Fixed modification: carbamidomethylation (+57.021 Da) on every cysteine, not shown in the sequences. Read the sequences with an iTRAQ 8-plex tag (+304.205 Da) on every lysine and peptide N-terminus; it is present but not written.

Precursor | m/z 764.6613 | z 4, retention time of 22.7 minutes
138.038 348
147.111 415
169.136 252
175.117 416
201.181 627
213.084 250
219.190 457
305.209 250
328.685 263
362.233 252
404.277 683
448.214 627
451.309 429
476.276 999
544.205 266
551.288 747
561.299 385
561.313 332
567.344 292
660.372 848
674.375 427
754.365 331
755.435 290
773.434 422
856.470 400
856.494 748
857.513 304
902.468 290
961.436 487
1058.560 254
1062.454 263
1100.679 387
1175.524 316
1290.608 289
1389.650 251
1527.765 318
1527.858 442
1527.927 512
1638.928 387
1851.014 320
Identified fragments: y1 (175.117), b1 (404.277), y4 (448.214), y5 (561.299), b2 (567.344), y6 (660.372), y8 (856.494), y10 (1058.560), b4 (1100.679), y14-H2O (1527.765), b9 (1638.928), b11 (1851.014)
Sequences that fit:
* VYTKPQGQQPDFSDPVVLSADR, high
Modifications: only the fixed ones
Formula: C122[13C]14H215N35[15N]2O42
Monoisotopic mass: 3054.6236 Da
Intensity explained: 34%
Bonds covered: 11 of 21
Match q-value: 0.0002

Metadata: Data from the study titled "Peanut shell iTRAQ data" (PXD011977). Species of origin: Arachis hypogaea. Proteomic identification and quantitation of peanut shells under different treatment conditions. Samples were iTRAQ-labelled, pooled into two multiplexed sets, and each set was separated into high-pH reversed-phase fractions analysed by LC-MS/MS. Sample details: run type: fraction series; material: shell; extract: high-pH reversed-phase peptide fraction; itraq channels: mixed treatment conditions. The digestion used trypsin. Acquisition was done on TripleTOF 5600.